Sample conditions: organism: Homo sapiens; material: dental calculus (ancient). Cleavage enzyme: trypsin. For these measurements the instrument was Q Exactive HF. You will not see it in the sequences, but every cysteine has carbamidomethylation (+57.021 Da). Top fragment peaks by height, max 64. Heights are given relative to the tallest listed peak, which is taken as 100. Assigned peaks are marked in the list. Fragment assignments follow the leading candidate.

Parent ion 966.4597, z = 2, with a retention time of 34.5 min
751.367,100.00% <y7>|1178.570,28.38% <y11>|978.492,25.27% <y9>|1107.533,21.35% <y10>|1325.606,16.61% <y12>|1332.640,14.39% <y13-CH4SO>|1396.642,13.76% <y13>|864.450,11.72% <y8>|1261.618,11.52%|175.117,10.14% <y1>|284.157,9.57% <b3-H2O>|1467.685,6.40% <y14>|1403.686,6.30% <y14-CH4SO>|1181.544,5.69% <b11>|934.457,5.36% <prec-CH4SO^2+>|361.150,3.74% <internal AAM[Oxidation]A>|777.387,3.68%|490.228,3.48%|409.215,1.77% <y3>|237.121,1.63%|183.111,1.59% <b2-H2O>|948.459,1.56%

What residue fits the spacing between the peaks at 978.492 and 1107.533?
The distance between the peaks is 129.041, which fits the residue mass of glutamate (E), 129.043.

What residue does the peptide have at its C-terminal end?
Arginine, R.

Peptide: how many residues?
18 amino acid residues.

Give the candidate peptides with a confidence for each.
VTTYAAM[Oxidation]AENLPSGTAYR
Assignment confidence: 0.99
Other candidates: nothing close

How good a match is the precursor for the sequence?
The m/z should be 966.4620 in theory, so the error is -2.4 ppm.

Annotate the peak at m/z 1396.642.
m/z 1396.642 is y13: the last 13 residues (AMAENLPSGTAYR), charge 1+.

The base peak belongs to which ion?
The signal at m/z 751.367 corresponds to y7, namely the last 7 residues (PSGTAYR), charge 1+.

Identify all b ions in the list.
b11.